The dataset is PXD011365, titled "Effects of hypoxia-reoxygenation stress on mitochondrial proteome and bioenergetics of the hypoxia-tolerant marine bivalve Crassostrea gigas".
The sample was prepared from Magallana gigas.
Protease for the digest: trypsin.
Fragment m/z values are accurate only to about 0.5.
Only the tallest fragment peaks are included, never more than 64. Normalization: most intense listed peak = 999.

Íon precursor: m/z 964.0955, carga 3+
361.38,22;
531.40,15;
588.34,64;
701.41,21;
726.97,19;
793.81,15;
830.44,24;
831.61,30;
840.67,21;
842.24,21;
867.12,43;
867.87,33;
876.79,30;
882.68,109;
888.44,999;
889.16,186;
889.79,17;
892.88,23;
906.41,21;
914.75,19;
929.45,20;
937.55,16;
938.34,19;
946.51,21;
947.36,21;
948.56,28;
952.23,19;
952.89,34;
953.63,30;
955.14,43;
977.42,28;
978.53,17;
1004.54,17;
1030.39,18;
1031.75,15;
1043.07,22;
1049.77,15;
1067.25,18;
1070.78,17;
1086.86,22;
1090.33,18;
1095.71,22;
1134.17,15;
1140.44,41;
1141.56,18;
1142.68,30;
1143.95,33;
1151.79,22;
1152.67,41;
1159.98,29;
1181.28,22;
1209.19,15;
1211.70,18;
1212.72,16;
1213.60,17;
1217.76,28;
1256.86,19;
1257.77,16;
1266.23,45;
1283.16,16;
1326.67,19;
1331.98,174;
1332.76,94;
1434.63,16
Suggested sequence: EVPMDDNFREAFNNAYM[+15.9949]ELGGLGER
Reliability: very strong, 99%
Modified residues: oxidation on M17; Formula: C123H184N34O43S2; Error: -1.8 ppm; Residues the ladder does not order: E1-V2, P3-M4, D6-N14, G20-L22, G23-R25
Fragment matches:
888.44	y(23)^3
1331.98	y(23)^2
588.34	y(6)
1140.44	y(10)
1159.98	y(20)^2
1217.76	y(21)^2
977.42	y(9)
830.44	y(8)
361.38	y(3)
1095.71	b(18)^2
701.41	y(7)
840.67	b(14)^2
1141.56	y(10) M+1
978.53	y(9) M+1